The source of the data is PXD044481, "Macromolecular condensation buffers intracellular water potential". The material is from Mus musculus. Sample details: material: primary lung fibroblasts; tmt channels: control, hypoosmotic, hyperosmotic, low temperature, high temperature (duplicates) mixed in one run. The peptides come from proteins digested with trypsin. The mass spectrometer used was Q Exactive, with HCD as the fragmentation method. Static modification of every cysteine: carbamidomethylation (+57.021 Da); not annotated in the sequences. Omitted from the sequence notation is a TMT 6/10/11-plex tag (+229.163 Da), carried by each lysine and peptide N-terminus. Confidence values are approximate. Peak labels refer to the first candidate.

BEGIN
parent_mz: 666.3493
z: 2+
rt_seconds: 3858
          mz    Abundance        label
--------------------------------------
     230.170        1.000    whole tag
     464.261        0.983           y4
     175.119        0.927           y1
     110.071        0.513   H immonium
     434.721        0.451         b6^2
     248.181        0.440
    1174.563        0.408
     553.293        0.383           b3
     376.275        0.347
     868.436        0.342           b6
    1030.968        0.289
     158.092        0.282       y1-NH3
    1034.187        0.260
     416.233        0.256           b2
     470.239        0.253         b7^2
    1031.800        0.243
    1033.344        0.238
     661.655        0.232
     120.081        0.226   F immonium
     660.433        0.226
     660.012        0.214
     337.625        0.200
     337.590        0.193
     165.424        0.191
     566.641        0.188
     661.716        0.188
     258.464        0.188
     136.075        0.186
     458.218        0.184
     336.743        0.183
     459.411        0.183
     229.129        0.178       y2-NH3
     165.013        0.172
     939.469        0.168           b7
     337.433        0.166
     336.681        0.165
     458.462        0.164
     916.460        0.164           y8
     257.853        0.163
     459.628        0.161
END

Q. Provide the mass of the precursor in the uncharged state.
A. M = (m/z − 1.00728) × 2 = 1330.684 Da.

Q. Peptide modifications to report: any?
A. No, none.

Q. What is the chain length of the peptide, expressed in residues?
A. Residues: 10.

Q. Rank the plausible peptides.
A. GEHLSDAFAR (prob. 95%)

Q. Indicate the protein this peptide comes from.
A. Glutathione S-transferase theta-1 (Gstt1, Q64471), residues 38 to 47.

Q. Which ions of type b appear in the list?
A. b2, b3, b6 and b7.

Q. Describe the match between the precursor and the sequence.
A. The expected m/z is 666.3489, making the error +0.6 ppm.

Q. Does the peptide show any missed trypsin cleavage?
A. Zero.